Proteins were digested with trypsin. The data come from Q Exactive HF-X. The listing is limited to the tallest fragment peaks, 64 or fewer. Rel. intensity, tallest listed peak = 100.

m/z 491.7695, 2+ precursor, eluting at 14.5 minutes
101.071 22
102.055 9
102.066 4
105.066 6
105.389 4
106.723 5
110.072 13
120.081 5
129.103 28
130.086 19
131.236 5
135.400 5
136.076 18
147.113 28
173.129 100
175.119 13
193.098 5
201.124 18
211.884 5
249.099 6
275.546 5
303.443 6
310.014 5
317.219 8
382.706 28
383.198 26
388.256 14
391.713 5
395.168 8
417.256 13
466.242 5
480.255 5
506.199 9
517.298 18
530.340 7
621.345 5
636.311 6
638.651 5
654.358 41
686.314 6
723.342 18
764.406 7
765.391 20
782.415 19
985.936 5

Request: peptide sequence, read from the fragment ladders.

Neutral mass 981.524 Da (precursor m/z 491.7695, 2+).

Reading from the C-terminal end, the y series starts at water plus a proton (19.018):
y1 147.113: +128.095 = K
y3 317.219: +170.106 = a gap that could be A + V, or G + L/I
y4 388.256: +71.037 = A
y5 517.298: +129.042 = E
y6 654.358: +137.060 = H
y7 782.415: +128.057 = Q
What remains between the final y ion and the whole peptide (MH+)? 200.12 = a gap that could be L/I + S, or T + V

b-ion series, N-terminus onward, starting at 1.007 (a proton):
b2 201.124: +200.117 = a gap that could be L/I + S, or T + V
b4 466.242: +265.118 = a gap that could be H + Q
b? 723.342: +257.100 = a gap that could be A + W, or C(+57.02) + P, or E + Q
Subtract the last b ion from the whole peptide (MH+, less water): 241.18 = a gap that could be K + L/I

Joining the ladders at b 723.342 and y 317.219: 57.02 = G
Joining the ladders at b 723.342 and y 147.113: 113.08 = L/I

Partial sequence: [gap 200.117]QHEAGLK. Leu and Ile weigh the same, so both are written L.

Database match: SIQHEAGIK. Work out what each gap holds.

SI accounts for the 200.117 gap (calc. 200.116).
Peptide mass: 981.524 Da (calculated).

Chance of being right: 99%
Assigned peaks:
ion	m/z
y1	147.11
y3	317.22
y4	388.26
y5	517.30
y6	654.36
y7	782.42
y7²⁺	391.71
b2	201.12
b4	466.24
b7	723.34
y1-H2O	129.10
y1-NH3	130.09
y7-H2O	764.41
y7-NH3	765.39
y7-H2O²⁺	382.71
y7-NH3²⁺	383.20
a2	173.13
internal QHE	395.17
Imm-Q	101.07
Imm-E	102.06
Imm-H	110.07